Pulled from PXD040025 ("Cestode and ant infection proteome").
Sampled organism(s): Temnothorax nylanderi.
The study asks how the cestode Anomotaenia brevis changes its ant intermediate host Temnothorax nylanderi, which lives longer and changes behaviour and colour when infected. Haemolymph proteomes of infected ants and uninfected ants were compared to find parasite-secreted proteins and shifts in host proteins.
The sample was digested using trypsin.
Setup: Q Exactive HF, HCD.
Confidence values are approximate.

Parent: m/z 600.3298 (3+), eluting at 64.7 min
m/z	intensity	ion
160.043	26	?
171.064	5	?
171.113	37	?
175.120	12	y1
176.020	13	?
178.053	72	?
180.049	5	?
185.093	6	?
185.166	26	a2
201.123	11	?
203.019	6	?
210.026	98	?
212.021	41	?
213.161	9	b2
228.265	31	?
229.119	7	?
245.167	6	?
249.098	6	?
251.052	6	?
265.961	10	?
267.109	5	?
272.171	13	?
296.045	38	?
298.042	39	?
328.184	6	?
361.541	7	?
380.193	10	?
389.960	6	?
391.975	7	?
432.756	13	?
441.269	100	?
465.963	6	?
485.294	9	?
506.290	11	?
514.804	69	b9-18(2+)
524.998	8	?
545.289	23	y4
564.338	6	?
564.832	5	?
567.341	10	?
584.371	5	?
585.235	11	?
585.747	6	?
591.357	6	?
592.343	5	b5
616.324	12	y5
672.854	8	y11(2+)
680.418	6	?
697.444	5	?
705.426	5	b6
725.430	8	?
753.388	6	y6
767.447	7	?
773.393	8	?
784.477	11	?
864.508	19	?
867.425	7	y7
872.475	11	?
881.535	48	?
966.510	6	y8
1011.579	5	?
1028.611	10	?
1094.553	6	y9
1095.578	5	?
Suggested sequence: LVIEHIQVNHAPC[+57.0215]LR [almost certain]
Formula: C79H131N25O21S; Theoretical neutral mass: 1797.9672 Da; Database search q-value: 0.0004; Measured neutral mass: 1797.968 Da; Residues whose order the peaks leave open: L1-V2, I3-E4, P12-L14